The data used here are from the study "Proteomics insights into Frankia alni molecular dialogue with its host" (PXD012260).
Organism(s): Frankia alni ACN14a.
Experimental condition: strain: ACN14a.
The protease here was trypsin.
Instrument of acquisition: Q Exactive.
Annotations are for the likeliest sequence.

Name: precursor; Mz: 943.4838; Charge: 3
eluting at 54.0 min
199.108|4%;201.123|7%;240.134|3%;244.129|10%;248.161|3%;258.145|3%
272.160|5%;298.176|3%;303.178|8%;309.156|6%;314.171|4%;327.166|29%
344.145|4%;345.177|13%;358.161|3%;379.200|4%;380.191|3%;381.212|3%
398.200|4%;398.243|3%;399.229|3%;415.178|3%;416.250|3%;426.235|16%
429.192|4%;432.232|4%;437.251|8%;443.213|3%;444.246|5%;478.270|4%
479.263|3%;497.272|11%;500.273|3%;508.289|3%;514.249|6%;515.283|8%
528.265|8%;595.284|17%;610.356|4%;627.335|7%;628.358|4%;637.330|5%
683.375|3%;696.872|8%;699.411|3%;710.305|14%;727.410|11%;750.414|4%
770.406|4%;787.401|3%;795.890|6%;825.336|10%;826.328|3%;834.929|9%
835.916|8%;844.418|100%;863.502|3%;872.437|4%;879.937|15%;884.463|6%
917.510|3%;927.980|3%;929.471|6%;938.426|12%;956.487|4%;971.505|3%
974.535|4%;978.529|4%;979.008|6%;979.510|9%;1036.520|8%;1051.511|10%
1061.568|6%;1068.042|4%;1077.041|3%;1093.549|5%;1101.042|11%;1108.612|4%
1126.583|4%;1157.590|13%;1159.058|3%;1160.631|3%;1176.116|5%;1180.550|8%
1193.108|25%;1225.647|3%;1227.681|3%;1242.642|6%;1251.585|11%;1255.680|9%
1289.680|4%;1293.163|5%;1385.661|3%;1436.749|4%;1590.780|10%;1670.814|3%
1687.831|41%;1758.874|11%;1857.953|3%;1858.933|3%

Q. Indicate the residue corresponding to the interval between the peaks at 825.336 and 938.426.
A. Observed difference: 113.090. Matching residue: leucine or isoleucine (L/I). Residue mass: 113.084.

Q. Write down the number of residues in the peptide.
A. The peptide is 26 residues long.

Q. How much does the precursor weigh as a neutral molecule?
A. 2827.430 Da, the result of (m/z minus 1.00728) times 3.

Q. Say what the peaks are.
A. {"y2+ +QR": 303.178, "y4+ +YE": 595.284, "y5+ +D": 710.305, "y6+ +D": 825.336, "y7+ +L": 938.426, "y8+ +I": 1051.511, "y9+ +E": 1180.550, "y10+ +A": 1251.585, "y13+ +PNK": 1590.780, "y13++": 795.890, "y14+ +P": 1687.831, "y14++": 844.418, "y15+ +A": 1758.874, "y15++": 879.937, "y16+ +V": 1857.953, "y16++": 929.471, "y17++ +V": 979.008, "y18++ +D": 1036.520, "y19++ +E": 1101.042, "y20++ +I": 1157.590, "y21++ +A": 1193.108, "y22++ +V": 1242.642, "y23++ +T": 1293.163, "b3+ +SGV": 244.129, "b4+ +T": 345.177, "b5+ +V": 444.246, "b6+ +A": 515.283, "b9+ +IED": 872.437, "b10+ +V": 971.505, "y14-NH3+": 1670.814, "b4-H2O+": 327.166, "b5-H2O+": 426.235, "b6-H2O+": 497.272, "b7-H2O+": 610.356, "a5+": 416.250, "int VT": 201.123, "int GVT-H2O": 240.134, "int GVT": 258.145, "int TVA": 272.160, "int PPN": 309.156, "int AIE": 314.171, "int EDV": 344.145, "int IED": 358.161, "int APPN": 380.191, "int PPNK": 437.251, "int EDVV": 443.213, "int PPNKA": 508.289, "int PPNKAE": 637.330, "y17++ isotope": 979.510}

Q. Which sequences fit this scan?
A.
* SGVTVAIEDVVAPPNKAEILDDYEQR, 0.99

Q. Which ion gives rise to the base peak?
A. m/z 844.418 = y14++; the last 14 residues (PPNKAEILDDYEQR), charge 2+.

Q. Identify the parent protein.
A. DNA-directed RNA polymerase subunit beta' (rpoC, Q0RRS9), residues 713 to 738.